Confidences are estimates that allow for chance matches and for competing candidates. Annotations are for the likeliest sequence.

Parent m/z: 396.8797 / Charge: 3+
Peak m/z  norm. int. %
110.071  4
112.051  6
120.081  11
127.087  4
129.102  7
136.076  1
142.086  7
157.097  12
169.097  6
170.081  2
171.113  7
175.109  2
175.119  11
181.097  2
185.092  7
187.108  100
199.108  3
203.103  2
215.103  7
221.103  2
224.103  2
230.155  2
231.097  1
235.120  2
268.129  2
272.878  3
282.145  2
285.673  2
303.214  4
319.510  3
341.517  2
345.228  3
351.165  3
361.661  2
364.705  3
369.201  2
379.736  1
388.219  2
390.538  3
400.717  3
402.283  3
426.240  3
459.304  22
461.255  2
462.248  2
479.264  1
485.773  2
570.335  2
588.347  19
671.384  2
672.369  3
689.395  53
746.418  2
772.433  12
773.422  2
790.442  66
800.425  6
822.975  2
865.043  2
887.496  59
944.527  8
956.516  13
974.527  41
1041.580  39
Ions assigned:
y1 +R: 175.12
y2 +K: 303.21
y3 +V: 402.28
y4 +G: 459.30
y4++: 230.16
y5 +E: 588.35
y6 +T: 689.40
y7 +T: 790.44
y8 +P: 887.50
y9 +S: 974.53
b2 +DV: 215.10
y5-H2O: 570.34
y5-H2O++: 285.67
y6-H2O: 671.38
y6-NH3: 672.37
y7-H2O: 772.43
y7-NH3: 773.42
y9-H2O: 956.52
a2: 187.11
internal GV-CO: 129.10
internal GV: 157.10
internal PT-CO: 171.11
internal TT-CO: 175.11
internal PT-H2O: 181.10
internal SP: 185.09
internal PT: 199.11
internal TT: 203.10
internal TE: 231.10
Peptide call: DVSPTTEGVKR
How sure: very strong
Other contenders: none in contention
Chemical formula: C49H85N15O19
Calculated mass: 1187.6146 Da
Matched intensity: 76%
From protein: Tripartite motif-containing protein 2 (TRIM2, Q9C040)
Position in protein: 426-436
Neutral mass: 1187.617 Da
Stretches of unproven order: D1-V2

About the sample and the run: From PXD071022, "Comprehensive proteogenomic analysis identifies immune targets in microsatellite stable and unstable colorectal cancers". Sample species: Homo sapiens. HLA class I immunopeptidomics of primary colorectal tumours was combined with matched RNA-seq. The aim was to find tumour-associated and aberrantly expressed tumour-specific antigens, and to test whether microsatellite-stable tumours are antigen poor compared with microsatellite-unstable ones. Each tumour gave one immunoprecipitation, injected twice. Digestion enzyme: none used. Acquisition instrument: Orbitrap Ascend.